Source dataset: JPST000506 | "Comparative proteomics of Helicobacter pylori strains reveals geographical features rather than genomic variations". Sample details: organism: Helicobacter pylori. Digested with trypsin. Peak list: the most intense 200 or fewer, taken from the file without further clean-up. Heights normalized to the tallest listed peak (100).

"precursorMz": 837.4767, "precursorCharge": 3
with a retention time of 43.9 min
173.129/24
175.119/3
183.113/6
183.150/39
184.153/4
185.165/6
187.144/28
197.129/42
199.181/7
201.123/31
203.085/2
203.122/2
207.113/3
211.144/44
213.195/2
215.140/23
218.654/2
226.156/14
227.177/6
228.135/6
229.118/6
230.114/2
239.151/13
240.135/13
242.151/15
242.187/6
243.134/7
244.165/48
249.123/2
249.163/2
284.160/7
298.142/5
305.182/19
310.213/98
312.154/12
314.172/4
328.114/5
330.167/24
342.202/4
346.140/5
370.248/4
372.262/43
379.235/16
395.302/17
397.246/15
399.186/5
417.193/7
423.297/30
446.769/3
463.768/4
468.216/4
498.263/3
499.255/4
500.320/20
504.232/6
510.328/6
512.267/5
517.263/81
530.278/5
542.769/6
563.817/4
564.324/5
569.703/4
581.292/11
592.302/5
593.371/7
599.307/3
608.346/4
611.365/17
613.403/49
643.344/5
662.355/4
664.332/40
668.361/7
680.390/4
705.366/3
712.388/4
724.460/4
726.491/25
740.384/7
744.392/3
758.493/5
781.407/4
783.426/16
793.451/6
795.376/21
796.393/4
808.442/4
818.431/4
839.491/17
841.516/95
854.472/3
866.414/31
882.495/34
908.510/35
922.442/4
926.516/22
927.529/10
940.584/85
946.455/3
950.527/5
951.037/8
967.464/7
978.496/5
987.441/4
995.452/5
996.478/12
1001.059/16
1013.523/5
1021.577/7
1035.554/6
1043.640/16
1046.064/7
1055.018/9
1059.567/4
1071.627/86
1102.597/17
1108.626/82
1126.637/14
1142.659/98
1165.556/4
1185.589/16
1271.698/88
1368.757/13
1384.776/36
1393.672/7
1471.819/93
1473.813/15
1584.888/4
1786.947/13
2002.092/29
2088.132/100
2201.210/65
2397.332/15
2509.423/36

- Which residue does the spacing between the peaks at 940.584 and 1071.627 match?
  That is a gap of 131.043, so it matches methionine (M) (residue mass 131.040).

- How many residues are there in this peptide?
  23 residues in total.

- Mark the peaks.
  - 173.129: internal-LS-28
- 183.113: internal-LS-18
- 183.150: a2
- 184.153: a2 isotope
- 187.144: internal-TL-28
- 197.129: internal-PV
- 199.181: internal-IL-28
- 201.123: internal-LS
- 203.085: internal-AM
- 211.144: b2
- 215.140: internal-TL
- 226.156: y2-18
- 227.177: internal-IL
- 229.118: internal-LD
- 242.151: y4-17^2
- 243.134: internal-LE
- 244.165: y2
- 310.213: b3
- 312.154: internal-TLD-18
- 314.172: internal-LEA
- 330.167: internal-TLD
- 342.202: internal-DIL
- 370.248: internal-LQK
- 372.262: y3
- 395.302: a4
- 397.246: internal-PVLS
- 423.297: b4
- 500.320: y4
- 510.328: b5
- 593.371: b6-18
- 613.403: y5
- 724.460: b7
- 726.491: y6
- 839.491: b8
- 841.516: y7
- 908.510: b9-18
- 926.516: b9
- 940.584: y8
- 950.527: y17^2
- 951.037: y17^2 isotope
- 1001.059: y18^2
- 1035.554: y19-18^2
- 1071.627: y9
- 1108.626: b11-18
- 1126.637: b11
- 1142.659: y10
- 1271.698: y11
- 1368.757: b13
- 1384.776: y12
- 1471.819: y13
- 1584.888: y14
- 1786.947: y16
- 2088.132: y19
- 2201.210: y20
- 2397.332: y22

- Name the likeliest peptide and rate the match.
  LPVLSTLDSISLEAMVDILQKPK [0.99]

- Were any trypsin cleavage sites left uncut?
  Zero missed sites.

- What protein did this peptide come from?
  ATP-dependent Clp protease ATP-binding subunit ClpX (clpX, O25926, Helicobacter pylori), residues 334 to 356.